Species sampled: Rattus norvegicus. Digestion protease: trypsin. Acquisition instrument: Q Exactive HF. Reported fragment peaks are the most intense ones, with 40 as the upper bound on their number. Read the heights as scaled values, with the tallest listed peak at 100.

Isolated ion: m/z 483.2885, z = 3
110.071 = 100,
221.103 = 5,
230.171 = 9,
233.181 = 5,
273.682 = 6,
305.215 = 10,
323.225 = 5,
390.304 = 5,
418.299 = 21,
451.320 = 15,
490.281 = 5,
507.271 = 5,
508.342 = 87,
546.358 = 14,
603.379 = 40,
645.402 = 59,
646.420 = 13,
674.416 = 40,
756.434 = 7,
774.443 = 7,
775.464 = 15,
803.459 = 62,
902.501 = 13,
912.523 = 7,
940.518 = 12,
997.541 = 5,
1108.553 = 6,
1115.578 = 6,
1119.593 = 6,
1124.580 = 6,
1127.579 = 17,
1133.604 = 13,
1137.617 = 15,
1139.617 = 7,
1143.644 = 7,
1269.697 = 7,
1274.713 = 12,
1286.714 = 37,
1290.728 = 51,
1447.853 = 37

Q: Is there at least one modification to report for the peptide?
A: Yes: a TMTpro tag on the N-terminus and a TMTpro tag on K8.

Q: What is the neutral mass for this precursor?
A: Neutral mass: 1446.844 Da; formula: (m/z − 1.00728) × 3.

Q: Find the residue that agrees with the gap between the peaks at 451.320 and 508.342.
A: With a residue mass of 57.021, glycine (G) matches the gap of 57.022.

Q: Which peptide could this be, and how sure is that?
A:
#1 (tmtpro)-LQGAEHGK(tmtpro) 99%

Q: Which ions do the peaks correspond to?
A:
451.320,y1
508.342,y2
645.402,y3
774.443,y4
902.501,y6
418.299,b1
546.358,b2
603.379,b3
674.416,b4
803.459,b5
940.518,b6
997.541,b7
756.434,y4-18
507.271,y7-17^2+
390.304,a1
646.420,a4
775.464,a5
912.523,a6
1447.853,precursor
110.071,immonium H
305.215,whole tag

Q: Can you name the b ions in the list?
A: b1, b2, b3, b4, b5, b6 and b7.